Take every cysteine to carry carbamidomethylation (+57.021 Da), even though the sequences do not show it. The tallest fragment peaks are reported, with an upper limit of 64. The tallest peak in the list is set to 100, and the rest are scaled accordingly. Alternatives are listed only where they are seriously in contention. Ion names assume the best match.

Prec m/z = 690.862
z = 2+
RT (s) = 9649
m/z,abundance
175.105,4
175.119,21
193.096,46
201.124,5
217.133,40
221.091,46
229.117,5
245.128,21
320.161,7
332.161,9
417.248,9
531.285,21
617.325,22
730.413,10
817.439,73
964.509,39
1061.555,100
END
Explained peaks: 175.12 is y1 +R, 417.25 is y3 +IE, 617.33 is y5 +AE, 730.41 is y6 +L, 817.44 is y7 +S, 964.51 is y8 +F, 1061.56 is y9 +P, 531.29 is y9^2, 221.09 is b2 +GY, 320.16 is b3 +V, 193.10 is a2, 201.12 is internal SL, 217.13 is internal PF-28, 245.13 is internal PF, 332.16 is internal PFS
Possible identities:
#1 GYVPFSLAEIER (prob. 99%)
Modifications: none | Molecular formula: C64H97N15O19 | Calculated monoisotopic mass: 1379.7085 Da | Bond coverage: 8 of 11 | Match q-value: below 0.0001 | Taxon: Pseudomonas aeruginosa | Measured neutral mass: 1379.709 Da

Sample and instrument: In terms of species, the sample is from Pseudomonas aeruginosa PAO1. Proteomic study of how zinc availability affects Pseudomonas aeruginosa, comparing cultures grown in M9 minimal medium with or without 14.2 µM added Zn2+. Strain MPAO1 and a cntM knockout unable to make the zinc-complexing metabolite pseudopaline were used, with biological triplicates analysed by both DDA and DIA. The sample: material: cells; medium: M9 minimal medium; time: 16 h (mid-log phase). Enzyme used for proteolysis: trypsin. Note that the instrument was Q Exactive.